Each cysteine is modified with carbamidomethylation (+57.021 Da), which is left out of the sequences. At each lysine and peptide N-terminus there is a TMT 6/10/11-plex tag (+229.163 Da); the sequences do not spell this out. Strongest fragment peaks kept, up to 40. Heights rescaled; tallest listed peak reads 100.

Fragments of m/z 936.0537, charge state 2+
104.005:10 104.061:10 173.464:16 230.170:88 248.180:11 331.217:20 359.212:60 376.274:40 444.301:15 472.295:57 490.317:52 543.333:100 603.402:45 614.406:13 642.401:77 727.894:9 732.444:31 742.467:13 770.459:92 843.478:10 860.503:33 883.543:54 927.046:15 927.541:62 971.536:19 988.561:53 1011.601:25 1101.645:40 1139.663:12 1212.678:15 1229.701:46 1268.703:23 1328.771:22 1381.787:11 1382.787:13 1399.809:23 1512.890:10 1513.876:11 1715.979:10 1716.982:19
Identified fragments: 230.170: cleaved tag, 331.217: a1, 359.212: b1, 376.274: y1, 444.301: a2, 472.295: b2, 490.317: y2, 543.333: b3, 603.402: y3, 614.406: a4, 642.401: b4, 732.444: y4, 742.467: a5, 770.459: b5, 843.478: y5-NH3, 860.503: y5, 883.543: b6, 927.046: precursor-H2O++, 927.541: precursor-NH3++, 971.536: y6-NH3, 988.561: y6, 1011.601: b7, 1101.645: y7, 1139.663: b8, 1212.678: y8-NH3, 1229.701: y8, 1268.703: b9, 1328.771: y9, 1381.787: b10, 1382.787: y10-NH3, 1399.809: y10, 1512.890: y11
Putative peptide: ELAVQIQQEINK (confidence 99%)
PTMs: only the fixed ones
Chemical formula: C77[13C]8H145N19[15N]2O25
Cleavages seen: 11 of 11
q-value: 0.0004
Protein match: ATP-dependent RNA helicase DBP2 (DBP2, G0SFM2)
Taxon: Chaetomium thermophilum
Residues whose order the peaks leave open: none

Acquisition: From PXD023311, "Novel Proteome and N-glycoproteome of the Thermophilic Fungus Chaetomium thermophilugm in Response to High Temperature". Sample origin: Thermochaetoides thermophila. Recorded for this sample: strain: CGMCC 3.17990; material: mycelium; medium: CCM medium; time: 3 days growth; temperature: 30, 50 and 55 °C mixed in one TMT set; fraction: 2. Digestion: trypsin. MS2 spectra: HCD, acquired on Q Exactive Plus.